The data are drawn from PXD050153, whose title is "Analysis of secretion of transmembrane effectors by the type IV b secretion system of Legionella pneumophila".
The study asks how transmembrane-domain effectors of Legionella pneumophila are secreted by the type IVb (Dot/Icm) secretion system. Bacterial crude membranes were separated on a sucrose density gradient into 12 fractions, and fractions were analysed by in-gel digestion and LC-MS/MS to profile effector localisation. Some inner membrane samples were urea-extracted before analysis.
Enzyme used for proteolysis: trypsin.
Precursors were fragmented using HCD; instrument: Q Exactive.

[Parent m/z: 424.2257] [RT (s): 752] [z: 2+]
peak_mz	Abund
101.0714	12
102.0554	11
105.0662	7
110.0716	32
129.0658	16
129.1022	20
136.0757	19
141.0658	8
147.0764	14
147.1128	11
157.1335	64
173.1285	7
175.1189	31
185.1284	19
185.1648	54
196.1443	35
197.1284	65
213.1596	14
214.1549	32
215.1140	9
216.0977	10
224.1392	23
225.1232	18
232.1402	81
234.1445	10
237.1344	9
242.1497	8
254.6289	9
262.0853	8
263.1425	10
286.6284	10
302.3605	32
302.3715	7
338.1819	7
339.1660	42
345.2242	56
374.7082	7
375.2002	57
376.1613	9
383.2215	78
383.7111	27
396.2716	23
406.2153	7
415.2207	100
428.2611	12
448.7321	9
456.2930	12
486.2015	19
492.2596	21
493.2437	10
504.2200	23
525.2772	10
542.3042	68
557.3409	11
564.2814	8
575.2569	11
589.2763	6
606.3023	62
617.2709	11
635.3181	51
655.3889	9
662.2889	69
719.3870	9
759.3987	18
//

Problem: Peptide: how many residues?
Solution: 7 residues in total.

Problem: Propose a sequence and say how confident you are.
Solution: QLNM(ox)LGR
Certainty: 0.99

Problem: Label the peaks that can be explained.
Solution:
a1 101.0714
y1 175.1189
a2 214.1549
y2-NH3 215.1140
b2-H2O 224.1392
b2-NH3 225.1232
y2 232.1402
b2 242.1497
b3-H2O 338.1819
b3-NH3 339.1660
y3 345.2242
precursor-H2O++ 415.2207
y4-CH4SO 428.2611
b4-NH3 486.2015
y4 492.2596
y5-CH4SO 542.3042
y5-NH3 589.2763
y5 606.3023
y6-CH4SO 655.3889
y6 719.3870